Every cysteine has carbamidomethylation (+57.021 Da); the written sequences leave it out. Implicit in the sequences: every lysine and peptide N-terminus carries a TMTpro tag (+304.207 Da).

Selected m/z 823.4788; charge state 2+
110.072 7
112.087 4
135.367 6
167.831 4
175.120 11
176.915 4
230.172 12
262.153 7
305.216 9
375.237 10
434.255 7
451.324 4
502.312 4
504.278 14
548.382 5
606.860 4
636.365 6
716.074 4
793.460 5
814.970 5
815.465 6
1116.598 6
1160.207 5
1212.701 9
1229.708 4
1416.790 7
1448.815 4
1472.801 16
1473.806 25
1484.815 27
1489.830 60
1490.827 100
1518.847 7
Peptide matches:
* EFKEEISR: very high
Modifications: only the fixed ones
Molecular formula: C61[13C]14H122N14[15N]4O22
Matched intensity: 23%
Backbone bonds with an ion: 5 of 7
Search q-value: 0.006
Species: Mus musculus
Precursor neutral mass: 1644.943 Da
Stretches of unproven order: F2-E4
Marked peaks: 175.12 y1, 262.15 y2, 375.24 y3, 504.28 y4, 1212.70 y7, 606.86 y7++, 434.26 b1, 636.37 b5++, 814.97 p-NH3++, 112.09 immonium R-NH3, 305.22 tag ion, 815.47 p-NH3++ 13C

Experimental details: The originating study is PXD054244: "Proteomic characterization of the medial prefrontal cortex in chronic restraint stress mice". The material is from Mus musculus. The sample: material: medial prefrontal cortex. Proteins were proteolysed with trypsin. Which instrument? Orbitrap Fusion Lumos.